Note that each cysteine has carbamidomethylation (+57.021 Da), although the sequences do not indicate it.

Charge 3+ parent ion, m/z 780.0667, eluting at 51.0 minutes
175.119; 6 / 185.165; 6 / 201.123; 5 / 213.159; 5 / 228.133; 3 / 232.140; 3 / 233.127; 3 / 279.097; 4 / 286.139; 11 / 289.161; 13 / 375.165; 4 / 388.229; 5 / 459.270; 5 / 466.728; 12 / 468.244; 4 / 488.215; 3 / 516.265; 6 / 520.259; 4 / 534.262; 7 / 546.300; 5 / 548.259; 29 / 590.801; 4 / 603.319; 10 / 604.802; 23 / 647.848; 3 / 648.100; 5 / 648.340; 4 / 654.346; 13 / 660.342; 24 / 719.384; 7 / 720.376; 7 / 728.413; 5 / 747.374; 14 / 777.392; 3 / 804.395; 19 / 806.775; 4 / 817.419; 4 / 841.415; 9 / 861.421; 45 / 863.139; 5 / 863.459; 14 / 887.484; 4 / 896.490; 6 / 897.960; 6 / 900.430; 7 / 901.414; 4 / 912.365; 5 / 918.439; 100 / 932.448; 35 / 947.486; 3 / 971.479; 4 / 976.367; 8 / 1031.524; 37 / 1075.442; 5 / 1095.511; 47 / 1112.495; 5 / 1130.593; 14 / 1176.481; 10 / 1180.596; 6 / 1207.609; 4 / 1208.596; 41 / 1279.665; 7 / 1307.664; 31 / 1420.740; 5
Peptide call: TRPDLAYDYIVIGGGSGGSAVGGR
Confidence: 99%
Formula: C101H160N30O34 | From protein: Glucose-methanol-choline oxidoreductase N-terminal domain-containing protein (PSYICH_LOCUS11051, A0A9P0GI01)
Peak assignments: y12 918.439 | b9 1095.511 | y11 861.421 | b10 1208.596 | y13 1031.524 | b8 932.448 | b11 1307.664 | b9++ 548.259 | y8 660.342 | b10++ 604.802 | y10 804.395 | y14 1130.593 | y9 747.374 | y3 289.161 | b8++ 466.728 | y7 603.319 | y12-H2O 900.430 | a11 1279.665 | y13++ 516.265 | y1 175.119 | internal IV-CO 185.165 | a10 1180.596 | y4 388.229 | b12 1420.740 | y5 459.270 | internal IV 213.159 | y6 546.300 | internal YD 279.097 | b7 817.419 | y12-NH3 901.414 | y2 232.140 | internal IGG 228.133

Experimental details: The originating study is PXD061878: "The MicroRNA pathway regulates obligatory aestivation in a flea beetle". Source species: Psylliodes chrysocephalus. Experimental condition: material: whole body, adult females (pool of 4). The digest was prepared with trypsin. Fragmentation by HCD; spectra measured on Q Exactive.